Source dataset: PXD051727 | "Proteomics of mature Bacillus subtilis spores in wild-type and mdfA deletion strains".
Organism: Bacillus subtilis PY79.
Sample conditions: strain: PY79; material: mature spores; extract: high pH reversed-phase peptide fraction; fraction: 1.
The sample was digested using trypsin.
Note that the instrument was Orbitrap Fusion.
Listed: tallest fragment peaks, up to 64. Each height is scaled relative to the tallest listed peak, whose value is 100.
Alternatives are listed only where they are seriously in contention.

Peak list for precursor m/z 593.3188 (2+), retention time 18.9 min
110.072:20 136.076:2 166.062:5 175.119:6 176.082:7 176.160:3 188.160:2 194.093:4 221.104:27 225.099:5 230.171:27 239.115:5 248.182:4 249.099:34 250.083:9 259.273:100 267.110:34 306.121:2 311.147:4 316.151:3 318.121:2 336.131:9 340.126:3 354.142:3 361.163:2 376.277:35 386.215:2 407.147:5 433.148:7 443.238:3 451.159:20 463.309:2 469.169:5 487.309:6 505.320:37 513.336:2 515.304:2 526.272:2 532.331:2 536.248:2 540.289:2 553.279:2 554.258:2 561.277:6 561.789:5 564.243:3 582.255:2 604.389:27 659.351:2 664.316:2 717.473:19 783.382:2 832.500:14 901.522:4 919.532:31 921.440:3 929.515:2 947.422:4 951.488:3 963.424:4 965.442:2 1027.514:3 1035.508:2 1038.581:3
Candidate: EHSDLVEK(tmt)
How sure: 0.99
Mods: a TMT 6/10/11-plex tag on K8
Calculated mass: 1184.6240 Da
Error: -0.8 ppm
Matched intensity: 58%
Bond coverage: 6 of 7
Protein match: Iron-sulfur cluster assembly protein SufD (sufD, O32165)
Location: 125-132
Taxon: Bacillus subtilis
Order not fixed by the main ion series: E1-H2
Fragment ions: y1 at 376.277 | y2 at 505.320 | y3 at 604.389 | y4 at 717.473 | y5 at 832.500 | y6 at 919.532 | b2 at 267.110 | b3 at 354.142 | b4 at 469.169 | b5 at 582.255 | y2-H2O at 487.309 | y6-H2O at 901.522 | y7-H2O at 1038.581 | b2-H2O at 249.099 | b3-H2O at 336.131 | b4-H2O at 451.159 | b5-H2O at 564.243 | a2 at 239.115 | a5 at 554.258 | internal HS at 225.099 | internal SDL at 316.151 | internal HSD at 340.126 | imm H at 110.072 | tag ion at 230.171